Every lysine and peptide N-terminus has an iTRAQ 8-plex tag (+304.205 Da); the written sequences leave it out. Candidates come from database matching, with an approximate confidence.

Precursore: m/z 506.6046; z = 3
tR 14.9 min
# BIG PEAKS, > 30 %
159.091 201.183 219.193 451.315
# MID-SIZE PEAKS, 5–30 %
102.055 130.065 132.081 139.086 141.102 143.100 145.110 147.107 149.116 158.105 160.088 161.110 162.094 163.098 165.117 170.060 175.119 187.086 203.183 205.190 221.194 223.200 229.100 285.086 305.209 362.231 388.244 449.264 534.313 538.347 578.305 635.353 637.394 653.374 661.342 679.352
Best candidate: GSETWDSK
Confidence: 99%
Precursor error: -4.2 ppm
Matched intensity: 43%
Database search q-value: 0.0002
Observed mass: 1516.792 Da
Residues whose order the peaks leave open: none
Fragment assignments: y1 at 451.315, y2 at 538.347, y3 at 653.374, b1 at 362.231, b2 at 449.264, b3 at 578.305, b4 at 679.352, b4-H2O at 661.342, imm E at 102.055, imm W at 159.091, tag ion at 305.209

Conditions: Material from Acanthochromis polyacanthus was analysed. Enzyme used for proteolysis: trypsin. The spectra were recorded on Q Exactive HF.